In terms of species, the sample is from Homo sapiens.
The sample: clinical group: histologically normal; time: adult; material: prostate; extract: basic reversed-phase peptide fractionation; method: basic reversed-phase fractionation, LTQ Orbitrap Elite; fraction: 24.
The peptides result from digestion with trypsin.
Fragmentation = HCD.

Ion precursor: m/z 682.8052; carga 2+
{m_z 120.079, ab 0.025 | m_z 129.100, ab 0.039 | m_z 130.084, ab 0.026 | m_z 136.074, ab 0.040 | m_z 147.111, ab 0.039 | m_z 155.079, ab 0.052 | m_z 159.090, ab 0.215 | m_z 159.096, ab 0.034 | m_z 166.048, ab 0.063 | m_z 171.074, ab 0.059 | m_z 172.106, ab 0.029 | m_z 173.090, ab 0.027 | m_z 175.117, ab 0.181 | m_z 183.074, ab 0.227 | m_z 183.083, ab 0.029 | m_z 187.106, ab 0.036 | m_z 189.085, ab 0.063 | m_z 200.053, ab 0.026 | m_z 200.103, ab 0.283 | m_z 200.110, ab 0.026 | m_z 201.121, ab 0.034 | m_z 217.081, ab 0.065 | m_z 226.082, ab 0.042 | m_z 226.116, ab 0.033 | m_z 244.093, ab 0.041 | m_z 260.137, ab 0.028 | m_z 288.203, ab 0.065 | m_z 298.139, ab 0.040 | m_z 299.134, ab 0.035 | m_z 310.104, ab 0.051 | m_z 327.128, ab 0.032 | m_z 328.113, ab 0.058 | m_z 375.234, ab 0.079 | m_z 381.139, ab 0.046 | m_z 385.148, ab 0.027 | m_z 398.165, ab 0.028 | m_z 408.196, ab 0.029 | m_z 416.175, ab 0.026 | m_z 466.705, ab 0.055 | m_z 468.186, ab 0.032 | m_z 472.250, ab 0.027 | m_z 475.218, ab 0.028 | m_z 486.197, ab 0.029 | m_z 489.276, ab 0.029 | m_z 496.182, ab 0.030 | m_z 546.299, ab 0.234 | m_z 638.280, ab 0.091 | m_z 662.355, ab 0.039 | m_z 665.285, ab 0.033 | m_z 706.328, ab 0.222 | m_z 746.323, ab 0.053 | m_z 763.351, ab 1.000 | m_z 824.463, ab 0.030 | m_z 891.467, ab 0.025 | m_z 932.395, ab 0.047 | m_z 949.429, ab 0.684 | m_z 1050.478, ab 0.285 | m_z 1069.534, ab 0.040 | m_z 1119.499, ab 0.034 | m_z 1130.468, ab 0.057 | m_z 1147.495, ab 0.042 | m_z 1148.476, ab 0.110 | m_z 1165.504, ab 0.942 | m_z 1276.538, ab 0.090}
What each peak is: 763.351 = y7, 1165.504 = y10, 949.429 = y8, 1050.478 = y9, 200.103 = b2, 546.299 = y5, 183.074 = b2-NH3, 706.328 = y6, 159.090 = Imm-W, 175.117 = y1, 1148.476 = y10-NH3, 638.280 = y11-H2O^2, 1276.538 = y11-NH3, 375.234 = y3, 217.081 = int. N[+0.9840]T, 288.203 = y2, 189.085 = int. N[+0.9840]T-CO, 466.705 = y8-NH3^2, 746.323 = y7-NH3, 932.395 = y8-NH3, 1147.495 = y10-H2O, 244.093 = int. QN[+0.9840], 201.121 = int. SL, 172.106 = a2, 489.276 = y4, 398.165 = b4-H2O, 475.218 = y8^2, 472.250 = y4-NH3, 416.175 = b4
Likeliest peptide: AQN[+0.9840]TWGC[+57.0215]GNSLR 0.99
PTMs: deamidation on N3 and carbamidomethylation on C7
Formula: C55H85N19O20S
Calculated mass: 1363.5939 Da
Error: +1.4 ppm
Protein match: Prelamin-A/C (LMNA, P02545)
Protein positions: 516-527
Taxon: Homo sapiens
Precursor neutral mass: 1363.596 Da
Stretches of unproven order: A1-Q2